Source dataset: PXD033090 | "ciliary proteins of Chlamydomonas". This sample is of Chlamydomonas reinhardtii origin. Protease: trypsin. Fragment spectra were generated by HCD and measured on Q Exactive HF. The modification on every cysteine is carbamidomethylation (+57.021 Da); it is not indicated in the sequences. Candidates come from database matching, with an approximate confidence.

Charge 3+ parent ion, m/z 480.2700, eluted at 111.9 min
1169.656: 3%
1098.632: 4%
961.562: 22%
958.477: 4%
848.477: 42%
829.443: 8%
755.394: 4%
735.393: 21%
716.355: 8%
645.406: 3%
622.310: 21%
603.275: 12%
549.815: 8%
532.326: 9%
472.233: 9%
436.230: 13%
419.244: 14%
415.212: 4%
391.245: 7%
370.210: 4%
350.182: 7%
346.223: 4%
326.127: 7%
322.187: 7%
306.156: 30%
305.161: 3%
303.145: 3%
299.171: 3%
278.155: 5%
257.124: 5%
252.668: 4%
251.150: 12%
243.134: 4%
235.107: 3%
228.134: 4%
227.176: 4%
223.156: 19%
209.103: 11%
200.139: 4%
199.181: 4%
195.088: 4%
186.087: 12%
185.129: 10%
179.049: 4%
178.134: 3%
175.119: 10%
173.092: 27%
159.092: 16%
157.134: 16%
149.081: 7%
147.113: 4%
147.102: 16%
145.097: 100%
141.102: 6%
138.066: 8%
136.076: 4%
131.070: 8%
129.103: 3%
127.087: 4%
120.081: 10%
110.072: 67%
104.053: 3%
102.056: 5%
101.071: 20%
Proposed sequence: TAPAHILLWNFR (0.99)
Modifications: none
Calculated monoisotopic mass: 1437.7881 Da
Bonds covered: 10 of 11
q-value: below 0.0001
Measured neutral mass: 1437.788 Da
Residues whose order the peaks leave open: T1-A2
Ion assignments: [(110.072, "H immonium"), (120.081, "F immonium"), (145.097, "a2"), (159.092, "W immonium"), (173.092, "b2"), (175.119, "y1"), (199.181, "int. IL-CO"), (209.103, "int. AH"), (223.156, "int. HI-CO"), (227.176, "int. IL"), (251.150, "int. HI"), (303.145, "y4-NH3++"), (305.161, "y2-NH3"), (306.156, "int. PAH"), (322.187, "y2"), (436.230, "y3"), (532.326, "int. PAHIL"), (549.815, "y8++"), (622.310, "y4"), (645.406, "int. PAHILL"), (735.393, "y5"), (848.477, "y6"), (961.562, "y7"), (1169.656, "y9")]